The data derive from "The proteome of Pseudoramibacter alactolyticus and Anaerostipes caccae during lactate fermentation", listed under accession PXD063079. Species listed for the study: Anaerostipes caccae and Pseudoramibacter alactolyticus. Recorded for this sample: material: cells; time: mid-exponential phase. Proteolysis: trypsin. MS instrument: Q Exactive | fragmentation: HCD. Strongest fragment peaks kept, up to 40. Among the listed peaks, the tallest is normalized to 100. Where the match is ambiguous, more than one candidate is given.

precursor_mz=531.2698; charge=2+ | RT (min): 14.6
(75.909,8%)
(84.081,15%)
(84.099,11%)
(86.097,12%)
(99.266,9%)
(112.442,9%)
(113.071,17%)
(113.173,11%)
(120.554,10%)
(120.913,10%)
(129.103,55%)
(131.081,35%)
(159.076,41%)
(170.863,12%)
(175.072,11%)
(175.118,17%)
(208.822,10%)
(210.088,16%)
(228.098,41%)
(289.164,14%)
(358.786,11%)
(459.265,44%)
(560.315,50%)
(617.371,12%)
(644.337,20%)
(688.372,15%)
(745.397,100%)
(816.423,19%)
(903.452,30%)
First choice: ASSAGQTGLNR, confident, 99%
Mods: none; Chemical formula: C41H72N16O17; Mass error: -1.0 ppm; Share of listed intensity explained: 64%; Backbone bonds with an ion: 8 of 10; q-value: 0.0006; Protein match: Chaperone protein HtpG (htpG, E6MI20); Protein positions: 47-57; Organism: Pseudoramibacter alactolyticus; Observed mass: 1060.525 Da; Stretches of unproven order: A1-S2, G8-L9
Peak annotations: [(86.097, "imm. L/I"), (131.081, "a_2"), (159.076, "b_2"), (175.072, "int(SS)"), (175.118, "y_1"), (228.098, "b_3-H2O"), (289.164, "y_2"), (459.265, "y_4"), (560.315, "y_5"), (688.372, "y_6"), (745.397, "y_7"), (816.423, "y_8"), (903.452, "y_9")]